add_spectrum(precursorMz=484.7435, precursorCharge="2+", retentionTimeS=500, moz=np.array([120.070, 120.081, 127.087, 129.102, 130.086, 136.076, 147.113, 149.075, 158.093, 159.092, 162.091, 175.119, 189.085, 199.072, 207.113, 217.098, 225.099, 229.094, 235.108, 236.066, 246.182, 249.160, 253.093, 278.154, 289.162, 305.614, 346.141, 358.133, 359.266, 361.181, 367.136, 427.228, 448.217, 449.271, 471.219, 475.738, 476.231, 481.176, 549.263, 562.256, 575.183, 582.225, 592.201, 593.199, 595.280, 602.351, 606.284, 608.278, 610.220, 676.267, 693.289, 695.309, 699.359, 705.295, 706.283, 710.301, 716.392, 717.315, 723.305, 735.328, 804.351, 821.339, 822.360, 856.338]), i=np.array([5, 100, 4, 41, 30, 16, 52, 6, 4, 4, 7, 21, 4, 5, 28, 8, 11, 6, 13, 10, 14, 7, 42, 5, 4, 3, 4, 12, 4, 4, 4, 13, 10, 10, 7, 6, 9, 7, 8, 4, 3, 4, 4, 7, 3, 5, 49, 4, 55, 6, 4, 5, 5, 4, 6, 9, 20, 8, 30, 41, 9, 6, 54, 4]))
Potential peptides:
* DHNNEIVK, very strong
Modifications: none
Molecular formula: C40H65N13O15
Mass error: +0.1 ppm
Share of listed intensity explained: 44%
Bonds covered: 7 of 7
Neutral mass: 967.472 Da
What each peak is: 129.102 = y1-H2O, 130.086 = y1-NH3, 147.113 = y1, 225.099 = a2, 229.094 = internal-NN, 246.182 = y2, 253.093 = b2, 305.614 = b5^2+, 358.133 = internal-NNE, 359.266 = y3, 367.136 = b3, 427.228 = y7^2+, 471.219 = internal-NNEI, 475.738 = p-H2O^2+, 476.231 = p-NH3^2+, 481.176 = b4, 582.225 = a5, 593.199 = b5-NH3, 602.351 = y5, 610.220 = b5, 695.309 = a6, 705.295 = b6-H2O, 706.283 = b6-NH3, 716.392 = y6, 723.305 = b6

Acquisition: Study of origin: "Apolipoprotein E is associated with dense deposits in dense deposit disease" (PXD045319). The material is from Homo sapiens. FFPE kidney sections; glomeruli laser-microdissected, heat-extracted in Tris/zwittergent, reduced (TCEP), alkylated, trypsin/LysC digested; nanoLC C18 80-min gradient, DDA on Orbitrap Exploris 480 or Q Exactive HF. The sample: material: laser-microdissected glomeruli (FFPE kidney biopsy). The protein sample was treated with trypsin for digestion.